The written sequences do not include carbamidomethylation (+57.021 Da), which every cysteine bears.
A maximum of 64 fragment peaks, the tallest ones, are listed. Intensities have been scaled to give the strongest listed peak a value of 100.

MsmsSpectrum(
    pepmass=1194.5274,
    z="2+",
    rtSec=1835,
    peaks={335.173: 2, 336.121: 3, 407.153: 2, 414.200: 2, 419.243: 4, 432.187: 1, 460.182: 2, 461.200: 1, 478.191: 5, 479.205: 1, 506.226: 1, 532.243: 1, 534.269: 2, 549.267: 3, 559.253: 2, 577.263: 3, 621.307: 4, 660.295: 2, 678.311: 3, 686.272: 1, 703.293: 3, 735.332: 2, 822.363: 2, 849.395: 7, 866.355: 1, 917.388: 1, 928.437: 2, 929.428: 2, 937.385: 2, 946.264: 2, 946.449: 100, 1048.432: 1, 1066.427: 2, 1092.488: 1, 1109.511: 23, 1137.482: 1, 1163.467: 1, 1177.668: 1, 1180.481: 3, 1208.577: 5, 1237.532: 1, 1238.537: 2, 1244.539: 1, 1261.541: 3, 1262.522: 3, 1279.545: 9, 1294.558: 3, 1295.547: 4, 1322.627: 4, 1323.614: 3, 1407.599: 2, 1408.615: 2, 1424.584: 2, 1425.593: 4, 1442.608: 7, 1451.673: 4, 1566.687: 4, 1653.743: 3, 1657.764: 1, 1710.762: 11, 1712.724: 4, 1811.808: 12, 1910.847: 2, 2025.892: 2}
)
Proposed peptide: AAGYDVTGSDENVYPPMSDMLR
Match probability: 99%
Modifications: none
Elemental formula: C101H154N26O37S2
Error: -0.3 ppm
Share of listed intensity explained: 85%
Protein: UDP-N-acetylmuramate:L-alanyl-gamma-D-glutamyl-meso-diaminopimelate ligase (mpl, Q1DB17)
Explained peaks: GYD internal (336.121), y3 (419.243), b5-H2O (460.182), b5 (478.191), ENVY internal (506.226), y4 (534.269), a6 (549.267), b6-H2O (559.253), b6 (577.263), y5 (621.307), b7-H2O (660.295), b7 (678.311), b8 (735.332), b9 (822.363), y7 (849.395), y8-H2O (928.437), y8-NH3 (929.428), b10 (937.385), y8 (946.449), b11-H2O (1048.432), b11 (1066.427), y9-NH3 (1092.488), y9 (1109.511), b12-NH3 (1163.467), b12 (1180.481), y10 (1208.577), b13-H2O (1261.541), b13-NH3 (1262.522), b13 (1279.545), y11 (1322.627), b14-H2O (1424.584), b14-NH3 (1425.593), b14 (1442.608), y12 (1451.673), y13 (1566.687), y14 (1653.743), y15 (1710.762), y16 (1811.808), y17 (1910.847), y18 (2025.892)

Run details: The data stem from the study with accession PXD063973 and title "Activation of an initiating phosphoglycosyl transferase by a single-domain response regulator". Species sampled: Myxococcus xanthus DK 1622. Peptides were generated by digestion with trypsin. MS2 spectra: HCD, acquired on Orbitrap Exploris 480.